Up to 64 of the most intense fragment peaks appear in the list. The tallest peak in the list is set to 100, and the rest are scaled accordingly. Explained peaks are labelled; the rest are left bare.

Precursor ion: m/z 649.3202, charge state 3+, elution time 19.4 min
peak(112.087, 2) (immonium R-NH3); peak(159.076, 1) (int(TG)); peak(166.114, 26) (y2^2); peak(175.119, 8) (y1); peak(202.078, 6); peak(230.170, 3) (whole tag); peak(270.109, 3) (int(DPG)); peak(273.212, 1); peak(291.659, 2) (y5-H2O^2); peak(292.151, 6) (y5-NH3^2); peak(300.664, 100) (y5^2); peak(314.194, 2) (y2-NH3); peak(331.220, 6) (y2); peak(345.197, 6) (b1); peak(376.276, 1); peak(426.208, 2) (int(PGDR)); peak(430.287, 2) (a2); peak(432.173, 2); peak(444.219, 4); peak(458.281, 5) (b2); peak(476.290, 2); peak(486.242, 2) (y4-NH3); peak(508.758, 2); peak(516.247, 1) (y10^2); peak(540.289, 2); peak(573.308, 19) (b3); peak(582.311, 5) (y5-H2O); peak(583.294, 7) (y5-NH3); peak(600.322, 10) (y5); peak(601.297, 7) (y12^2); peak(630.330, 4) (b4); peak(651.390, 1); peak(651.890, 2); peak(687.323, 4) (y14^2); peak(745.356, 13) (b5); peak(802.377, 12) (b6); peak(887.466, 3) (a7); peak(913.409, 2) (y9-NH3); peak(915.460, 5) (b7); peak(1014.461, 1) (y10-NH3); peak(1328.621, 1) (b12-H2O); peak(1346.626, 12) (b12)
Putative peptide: [+229.1629]-DLN[+0.9840]GN[+0.9840]GITGSADPGDRR
Probability correct: 99%
Other possibilities: -
Elemental formula: C75[13C]4H129N24[15N]O32
Calculated monoisotopic mass: 1944.9340 Da
Share of listed intensity explained: 92%
Bond coverage: 10 of 16
Protein: SusC/RagA family TonB-linked outer membrane protein (EU348_03050, A0A411DIJ2)
Residues: 762-778

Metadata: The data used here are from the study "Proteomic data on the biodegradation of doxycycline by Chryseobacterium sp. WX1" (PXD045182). This sample is of Chryseobacterium sp. P567 origin. The sample: strain: WX1; material: cells; time: 24 h; medium: doxycycline degradation medium. Proteins were proteolysed with trypsin. Recorded with HCD fragmentation (instrument: Orbitrap Exploris 480).